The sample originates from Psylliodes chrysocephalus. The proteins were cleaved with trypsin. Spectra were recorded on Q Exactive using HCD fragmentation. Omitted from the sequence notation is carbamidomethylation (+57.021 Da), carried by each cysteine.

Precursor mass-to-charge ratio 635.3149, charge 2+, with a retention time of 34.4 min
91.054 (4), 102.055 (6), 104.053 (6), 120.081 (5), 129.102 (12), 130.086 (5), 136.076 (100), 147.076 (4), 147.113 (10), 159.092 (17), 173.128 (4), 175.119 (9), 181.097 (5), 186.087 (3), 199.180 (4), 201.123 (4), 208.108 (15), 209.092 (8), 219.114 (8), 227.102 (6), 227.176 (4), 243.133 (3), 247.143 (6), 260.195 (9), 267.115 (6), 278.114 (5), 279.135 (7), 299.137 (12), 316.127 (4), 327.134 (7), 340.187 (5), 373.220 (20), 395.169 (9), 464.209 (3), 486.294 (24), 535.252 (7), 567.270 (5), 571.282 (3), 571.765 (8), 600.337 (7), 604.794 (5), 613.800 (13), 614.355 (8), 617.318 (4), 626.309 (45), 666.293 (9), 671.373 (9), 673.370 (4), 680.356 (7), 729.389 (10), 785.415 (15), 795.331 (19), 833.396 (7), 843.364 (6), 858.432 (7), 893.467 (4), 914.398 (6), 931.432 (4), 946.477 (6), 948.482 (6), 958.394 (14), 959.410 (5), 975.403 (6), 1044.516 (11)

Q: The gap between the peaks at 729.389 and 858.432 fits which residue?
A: A difference of 129.043 is observed; it matches glutamate (E), residue mass 129.043.

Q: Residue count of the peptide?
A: 10 residues in total.

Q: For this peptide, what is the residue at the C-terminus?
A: That is arginine (R).

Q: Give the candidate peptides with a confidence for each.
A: QPWEDQLPTR
Reliability: 0.99

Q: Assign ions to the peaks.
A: 175.119 is y_1 | 373.220 is y_3 | 614.355 is y_5 | 729.389 is y_6 | 858.432 is y_7 | 1044.516 is y_8 | 571.282 is y_9 2+ | 208.108 is b_2-H2O | 209.092 is b_2-NH3 | 395.169 is b_3-NH3 | 626.309 is prec-H2O 2+ | 102.055 is E immonium | 159.092 is W immonium

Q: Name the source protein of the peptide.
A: Obscurin (PSYICH_LOCUS8494, A0A9P0GFX6), residues 3742 to 3751.

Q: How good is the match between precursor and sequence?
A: We calculate m/z 635.3148, so the error is +0.2 ppm.

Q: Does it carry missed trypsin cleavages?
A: Zero missed sites.